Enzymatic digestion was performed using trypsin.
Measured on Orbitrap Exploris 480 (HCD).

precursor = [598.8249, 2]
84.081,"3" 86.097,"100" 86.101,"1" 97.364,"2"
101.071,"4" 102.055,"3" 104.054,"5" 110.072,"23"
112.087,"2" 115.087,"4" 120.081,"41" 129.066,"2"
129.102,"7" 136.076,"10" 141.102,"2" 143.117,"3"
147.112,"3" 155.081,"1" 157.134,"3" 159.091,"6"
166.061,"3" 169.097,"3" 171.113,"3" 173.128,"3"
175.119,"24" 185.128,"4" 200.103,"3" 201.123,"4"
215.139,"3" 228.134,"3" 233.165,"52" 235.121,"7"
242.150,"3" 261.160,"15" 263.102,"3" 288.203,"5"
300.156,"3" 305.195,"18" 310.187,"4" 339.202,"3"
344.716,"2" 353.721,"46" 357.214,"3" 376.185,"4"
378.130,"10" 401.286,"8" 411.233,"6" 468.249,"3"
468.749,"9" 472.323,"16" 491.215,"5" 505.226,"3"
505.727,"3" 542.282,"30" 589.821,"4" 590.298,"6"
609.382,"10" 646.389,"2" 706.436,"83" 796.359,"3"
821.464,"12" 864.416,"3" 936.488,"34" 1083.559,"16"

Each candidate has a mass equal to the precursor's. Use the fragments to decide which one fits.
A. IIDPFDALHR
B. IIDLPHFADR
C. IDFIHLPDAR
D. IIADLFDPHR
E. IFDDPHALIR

E. b and y ions matched in the spectrum: 3 for A, 3 for B, 6 for C, 3 for D and 18 for E.

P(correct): 99%
Identified fragments: 175.119: y1, 288.203: y2, 401.286: y3, 472.323: y4, 609.382: y5, 305.195: y5(2+), 706.436: y6, 353.721: y6(2+), 821.464: y7, 411.233: y7(2+), 936.488: y8, 468.749: y8(2+), 1083.559: y9, 542.282: y9(2+), 261.160: b2, 376.185: b3, 491.215: b4, 796.359: b7, 233.165: a2, 589.821: p-18(2+), 157.134: internal AL-28, 185.128: internal AL, 235.121: internal PH, 263.102: internal FD, 378.130: internal FDD, 86.097: L/I immonium, 110.072: H immonium, 112.087: R-17 immonium, 120.081: F immonium